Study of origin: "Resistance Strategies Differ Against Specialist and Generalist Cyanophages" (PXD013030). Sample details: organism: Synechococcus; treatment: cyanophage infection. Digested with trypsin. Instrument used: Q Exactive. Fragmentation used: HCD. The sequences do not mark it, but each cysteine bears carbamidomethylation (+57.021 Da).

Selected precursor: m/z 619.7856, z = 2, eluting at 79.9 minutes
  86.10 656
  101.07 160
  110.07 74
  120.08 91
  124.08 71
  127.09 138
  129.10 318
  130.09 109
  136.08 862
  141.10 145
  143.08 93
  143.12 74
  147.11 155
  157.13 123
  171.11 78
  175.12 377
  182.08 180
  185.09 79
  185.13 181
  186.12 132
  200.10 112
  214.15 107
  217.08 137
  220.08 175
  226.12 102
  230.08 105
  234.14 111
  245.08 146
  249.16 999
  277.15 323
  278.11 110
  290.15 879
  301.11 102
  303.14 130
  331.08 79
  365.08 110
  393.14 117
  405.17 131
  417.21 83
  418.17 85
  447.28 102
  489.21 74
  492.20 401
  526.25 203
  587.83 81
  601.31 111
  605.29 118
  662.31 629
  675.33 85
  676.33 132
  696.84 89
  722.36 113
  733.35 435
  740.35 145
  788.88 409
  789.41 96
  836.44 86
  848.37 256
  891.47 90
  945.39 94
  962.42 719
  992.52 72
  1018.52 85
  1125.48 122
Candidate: LYNDAGISN(+0.98)DR
Confidence in the match: 99%
Modified residues: deamidation on N9
Monoisotopic mass: 1237.5575 Da
Mass error: -0.7 ppm
Matched intensity: 58%
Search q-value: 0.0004
Labelled peaks: 86.10 immonium L/I; 136.08 immonium Y; 143.12 internal-GI-CO; 171.11 internal-GI; 175.12 y1; 230.08 internal-ND; 249.16 a2; 277.15 b2; 278.11 internal-YN; 290.15 y2; 301.11 internal-NDA; 393.14 internal-YND; 405.17 y3; 492.20 y4; 605.29 y5; 662.31 y6; 733.35 y7; 848.37 y8; 945.39 y9-NH3; 962.42 y9; 1125.48 y10